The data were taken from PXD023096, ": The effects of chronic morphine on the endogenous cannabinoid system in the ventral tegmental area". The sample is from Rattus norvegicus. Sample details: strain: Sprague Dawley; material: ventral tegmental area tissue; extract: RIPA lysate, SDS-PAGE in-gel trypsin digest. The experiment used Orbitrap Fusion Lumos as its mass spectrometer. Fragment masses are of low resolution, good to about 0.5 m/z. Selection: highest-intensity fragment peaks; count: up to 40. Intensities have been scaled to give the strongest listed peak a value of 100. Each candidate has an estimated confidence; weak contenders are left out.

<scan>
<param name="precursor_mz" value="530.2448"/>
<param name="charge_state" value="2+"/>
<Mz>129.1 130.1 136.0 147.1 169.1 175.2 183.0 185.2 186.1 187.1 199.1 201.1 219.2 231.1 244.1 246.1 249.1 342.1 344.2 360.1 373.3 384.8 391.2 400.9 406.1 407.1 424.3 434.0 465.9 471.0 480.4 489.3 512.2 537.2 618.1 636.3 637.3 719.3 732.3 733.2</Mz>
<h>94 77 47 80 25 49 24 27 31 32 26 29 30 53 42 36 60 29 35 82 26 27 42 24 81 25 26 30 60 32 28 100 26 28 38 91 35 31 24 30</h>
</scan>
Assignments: y1 +K (147.1), y2 +V (246.1), y3 +N (360.1), y4 +E (489.3), y5 +F (636.3), y7++ +FM[Oxidation] (465.9), b3 +EFM[Oxidation] (424.3), y1-H2O (129.1), y3-H2O (342.1), b3-H2O (406.1), a2 (249.1), b3-H2O isotope (407.1), y5 isotope (637.3)
Best match: EFM[Oxidation]FENVK, probability 0.99
Molecular formula: C48H70N10O15S | Calculated mass: 1058.4743 Da | Precursor mass error: +0.7 ppm | Bond coverage: 6 of 7 | From protein: Inositol polyphosphate 5-phosphatase OCRL (Ocrl, D3ZGS3) | Location: 572-579 | Species: Rattus norvegicus | Measured neutral mass: 1058.475 Da